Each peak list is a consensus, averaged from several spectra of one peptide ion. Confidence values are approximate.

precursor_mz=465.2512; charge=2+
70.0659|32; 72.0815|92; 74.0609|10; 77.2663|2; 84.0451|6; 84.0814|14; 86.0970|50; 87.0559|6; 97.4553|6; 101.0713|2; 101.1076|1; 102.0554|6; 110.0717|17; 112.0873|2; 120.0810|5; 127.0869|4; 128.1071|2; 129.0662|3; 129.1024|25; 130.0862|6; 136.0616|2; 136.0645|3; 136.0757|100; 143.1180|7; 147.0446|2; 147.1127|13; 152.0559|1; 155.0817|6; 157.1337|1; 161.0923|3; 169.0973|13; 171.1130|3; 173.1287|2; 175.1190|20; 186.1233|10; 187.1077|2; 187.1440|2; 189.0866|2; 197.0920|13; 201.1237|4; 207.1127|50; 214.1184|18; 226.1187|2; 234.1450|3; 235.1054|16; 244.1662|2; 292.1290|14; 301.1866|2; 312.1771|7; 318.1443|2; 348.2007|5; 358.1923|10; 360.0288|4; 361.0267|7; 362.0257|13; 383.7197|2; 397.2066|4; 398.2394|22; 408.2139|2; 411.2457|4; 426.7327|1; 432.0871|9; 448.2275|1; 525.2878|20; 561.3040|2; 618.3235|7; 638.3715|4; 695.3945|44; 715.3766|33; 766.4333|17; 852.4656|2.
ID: YAGLNVHR, 0.99
Chemical formula: C41H64N14O11
Calculated mass: 928.4879 Da
Cleavages seen: 7 of 7
Organism: Escherichia coli
Annotation: 72.0815 [imm(V)]; 86.0970 [imm(L/I)]; 87.0559 [imm(N)]; 101.0713 [internal-AG-CO]; 110.0717 [imm(H)]; 112.0873 [imm(R-NH3)]; 129.0662 [internal-AG]; 136.0757 [imm(Y)]; 143.1180 [internal-GL-CO]; 171.1130 [internal-GL]; 175.1190 [y1]; 186.1233 [internal-NV-CO]; 207.1127 [a2]; 214.1184 [internal-NV]; 235.1054 [b2]; 292.1290 [b3]; 312.1771 [y2]; 348.2007 [y6(2+)]; 383.7197 [y7(2+)]; 411.2457 [y3]; 525.2878 [y4]; 618.3235 [b6]; 638.3715 [y5]; 695.3945 [y6]; 766.4333 [y7]

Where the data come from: Species: Escherichia coli. These are HCD spectra.